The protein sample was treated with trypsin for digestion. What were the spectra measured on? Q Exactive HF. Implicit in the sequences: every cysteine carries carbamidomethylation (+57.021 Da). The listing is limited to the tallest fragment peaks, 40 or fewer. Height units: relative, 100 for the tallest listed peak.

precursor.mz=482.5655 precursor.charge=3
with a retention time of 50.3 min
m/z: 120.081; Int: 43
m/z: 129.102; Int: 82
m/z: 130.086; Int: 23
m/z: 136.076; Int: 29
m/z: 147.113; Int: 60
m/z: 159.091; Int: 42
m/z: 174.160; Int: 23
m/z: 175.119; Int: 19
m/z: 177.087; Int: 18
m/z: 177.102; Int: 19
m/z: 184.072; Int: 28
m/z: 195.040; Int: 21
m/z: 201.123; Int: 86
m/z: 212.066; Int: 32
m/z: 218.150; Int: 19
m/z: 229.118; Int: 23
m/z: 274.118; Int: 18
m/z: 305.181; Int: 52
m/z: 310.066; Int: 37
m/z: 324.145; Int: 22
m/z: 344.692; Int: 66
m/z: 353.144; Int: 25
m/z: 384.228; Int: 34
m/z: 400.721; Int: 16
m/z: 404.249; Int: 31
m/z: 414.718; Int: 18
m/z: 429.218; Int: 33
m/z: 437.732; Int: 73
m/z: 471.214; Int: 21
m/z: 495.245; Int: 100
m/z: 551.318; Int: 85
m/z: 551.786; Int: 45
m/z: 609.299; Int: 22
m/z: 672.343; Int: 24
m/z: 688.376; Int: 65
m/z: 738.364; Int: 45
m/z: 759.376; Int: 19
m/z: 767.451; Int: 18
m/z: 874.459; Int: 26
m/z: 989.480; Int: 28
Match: NNDLDWHFVSAK (prob. 99%)
Chemical formula: C65H92N18O20
Share of listed intensity explained: 72%
Explained peaks: 495.245: y(8)(2+) | 201.123: y(2)-NH3 | 551.318: y(5) | 129.102: y(1)-H2O | 437.732: y(7)(2+) | 344.692: y(6)(2+) | 688.376: y(6) | 147.113: y(1) | 305.181: y(3) | 551.786: y(9)(2+) | 120.081: imm. F | 159.091: imm. W | 429.218: y(7)-NH3(2+) | 212.066: b(2)-NH3 | 404.249: y(4) | 989.480: y(8) | 874.459: y(7) | 229.118: int. DL | 130.086: y(1)-NH3 | 324.145: int. WH | 609.299: y(10)(2+) | 471.214: int. WHF | 218.150: y(2)